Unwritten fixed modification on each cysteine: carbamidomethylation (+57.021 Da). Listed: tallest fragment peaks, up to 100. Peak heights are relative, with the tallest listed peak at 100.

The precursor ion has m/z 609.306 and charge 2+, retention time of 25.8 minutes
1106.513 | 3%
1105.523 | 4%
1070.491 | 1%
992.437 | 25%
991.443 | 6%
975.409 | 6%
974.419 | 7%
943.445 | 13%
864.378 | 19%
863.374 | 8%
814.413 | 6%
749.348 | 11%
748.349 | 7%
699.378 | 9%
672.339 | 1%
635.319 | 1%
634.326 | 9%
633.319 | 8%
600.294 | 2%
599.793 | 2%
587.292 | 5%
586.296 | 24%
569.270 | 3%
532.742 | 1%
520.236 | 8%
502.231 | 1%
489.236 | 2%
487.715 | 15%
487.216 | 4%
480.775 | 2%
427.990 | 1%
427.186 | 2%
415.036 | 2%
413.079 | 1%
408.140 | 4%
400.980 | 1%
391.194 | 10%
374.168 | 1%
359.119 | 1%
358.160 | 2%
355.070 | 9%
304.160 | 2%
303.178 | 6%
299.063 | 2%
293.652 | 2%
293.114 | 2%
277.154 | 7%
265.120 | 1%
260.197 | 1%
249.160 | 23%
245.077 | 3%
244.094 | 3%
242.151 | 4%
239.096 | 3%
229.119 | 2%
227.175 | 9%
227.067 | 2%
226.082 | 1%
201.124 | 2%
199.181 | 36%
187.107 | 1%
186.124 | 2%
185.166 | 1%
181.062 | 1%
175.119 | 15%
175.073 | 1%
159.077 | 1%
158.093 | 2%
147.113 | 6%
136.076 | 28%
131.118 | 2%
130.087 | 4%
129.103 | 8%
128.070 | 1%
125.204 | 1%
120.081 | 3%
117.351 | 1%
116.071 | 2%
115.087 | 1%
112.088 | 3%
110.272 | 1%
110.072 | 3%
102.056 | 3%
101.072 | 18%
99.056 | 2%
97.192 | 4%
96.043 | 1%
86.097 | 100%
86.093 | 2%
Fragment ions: 86.097 [imm. L/I], 199.181 [a2], 101.072 [imm. Q], 175.119 [y1], 487.715 [y8-NH3++], 391.194 [y3], 227.175 [b2], 633.319 [y5], 520.236 [y4], 863.374 [y7], 974.419 [y8-NH3], 748.349 [y6], 991.443 [y8], 242.151 [int. LQ], 487.216 [y8-H2O++], 244.094 [int. QD], 102.056 [imm. E], 112.088 [imm. R-NH3], 358.160 [int. DLE], 158.093 [y1-NH3], 229.119 [int. DL], 600.294 [prec-H2O++], 201.124 [int. DL-CO], 304.160 [y2], 359.119 [int. QDD], 502.231 [y4-H2O], 374.168 [y3-NH3]
Interpretation: LLQDDLESER
Assignment confidence: 99%
Competing matches: none
Cleavages seen: 8 of 9; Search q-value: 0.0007; Protein: Myosin tail domain-containing protein (HERILL_LOCUS5819, A0A7R8UL03); Observed mass: 1216.597 Da; Order not fixed by the main ion series: none

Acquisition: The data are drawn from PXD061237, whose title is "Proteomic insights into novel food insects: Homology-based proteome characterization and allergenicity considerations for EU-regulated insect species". Recorded for this sample: material: dried whole insect powder. The proteins had been digested by trypsin. Acquired on Q Exactive HF.